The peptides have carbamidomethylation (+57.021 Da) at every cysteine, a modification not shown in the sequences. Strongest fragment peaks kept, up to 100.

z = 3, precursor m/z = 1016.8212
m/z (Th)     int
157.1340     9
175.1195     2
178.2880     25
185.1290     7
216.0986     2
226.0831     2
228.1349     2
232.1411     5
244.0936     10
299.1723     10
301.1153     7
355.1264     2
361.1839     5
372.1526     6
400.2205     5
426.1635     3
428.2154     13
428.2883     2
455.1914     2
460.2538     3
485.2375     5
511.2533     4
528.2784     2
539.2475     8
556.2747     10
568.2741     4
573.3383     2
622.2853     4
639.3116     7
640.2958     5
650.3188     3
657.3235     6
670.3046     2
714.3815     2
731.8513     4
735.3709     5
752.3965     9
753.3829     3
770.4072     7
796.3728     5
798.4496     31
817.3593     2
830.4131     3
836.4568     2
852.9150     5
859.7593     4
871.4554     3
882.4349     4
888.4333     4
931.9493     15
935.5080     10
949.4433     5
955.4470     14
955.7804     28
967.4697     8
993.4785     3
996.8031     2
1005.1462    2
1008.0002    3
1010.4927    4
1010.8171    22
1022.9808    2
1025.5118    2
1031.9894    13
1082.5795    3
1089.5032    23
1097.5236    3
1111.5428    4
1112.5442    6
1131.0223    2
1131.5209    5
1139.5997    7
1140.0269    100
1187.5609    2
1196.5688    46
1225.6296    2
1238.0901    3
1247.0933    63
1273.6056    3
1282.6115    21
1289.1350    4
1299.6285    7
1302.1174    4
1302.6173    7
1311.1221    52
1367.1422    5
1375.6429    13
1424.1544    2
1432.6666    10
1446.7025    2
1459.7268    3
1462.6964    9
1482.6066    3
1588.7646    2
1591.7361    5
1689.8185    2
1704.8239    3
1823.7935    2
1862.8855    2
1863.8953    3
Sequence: ALNEGATITDEASALEYCGFHPQLVEGR
Confidence: 0.99
Runners-up: -
Modifications: only the fixed ones
Error: +4.0 ppm
Share of listed intensity explained: 86%
Bonds covered: 25 of 27
Species: Escherichia coli
Order taken from the database: A1-L2, P22-Q23
Fragment ions: 157.1340 a2 | 175.1195 y1 | 185.1290 b2 | 216.0986 int. NE-CO | 226.0831 int. NE-H2O | 228.1349 int. LN | 232.1411 y2 | 244.0936 int. NE | 299.1723 b3 | 301.1153 int. NEG | 361.1839 y3 | 372.1526 int. NEGA | 400.2205 a4 | 428.2154 b4 | 460.2538 y4 | 485.2375 b5 | 528.2784 a6 | 539.2475 b6-NH3 | 556.2747 b6 | 573.3383 y5 | 639.3116 b7-H2O | 640.2958 b7-NH3 | 650.3188 y11++ | 657.3235 b7 | 731.8513 y12++ | 752.3965 b8-H2O | 753.3829 b8-NH3 | 770.4072 b8 | 796.3728 y13++ | 798.4496 y7 | 852.9150 y14++ | 871.4554 b9 | 888.4333 y15++ | 931.9493 y16++ | 935.5080 y8 | 955.4470 y26+++ | 955.7804 y26+++ M+1 | 967.4697 y17++ | 1010.8171 parent-H2O+++ | 1022.9808 y18-H2O++ | 1031.9894 y18++ | 1082.5795 y9 | 1089.5032 y19++ | 1097.5236 b11-H2O | 1131.0223 y20-H2O++ | 1131.5209 y20-NH3++ | 1139.5997 y10 | 1140.0269 y20++ | 1187.5609 y21-H2O++ | 1196.5688 y21++ | 1238.0901 y22-H2O++ | 1247.0933 y22++ | 1273.6056 b13 | 1282.6115 y23++ | 1299.6285 y11 | 1302.1174 y24-H2O++ | 1302.6173 y24-NH3++ | 1311.1221 y24++ | 1367.1422 y25-NH3++ | 1375.6429 y25++ | 1424.1544 y26-NH3++ | 1432.6666 y26++ | 1462.6964 y12 | 1591.7361 y13 | 1704.8239 y14 | 1862.8855 y16 | 1863.8953 y16 M+1

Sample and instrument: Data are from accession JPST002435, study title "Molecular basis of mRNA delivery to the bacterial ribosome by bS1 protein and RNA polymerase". Origin (species): Escherichia coli. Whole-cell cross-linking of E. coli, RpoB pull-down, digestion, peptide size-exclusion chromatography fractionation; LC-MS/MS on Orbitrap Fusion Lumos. Sample details: fraction: peptide SEC fraction 7. Digestion: trypsin. Fragmentation was carried out by HCD, with Orbitrap Fusion Lumos as the instrument.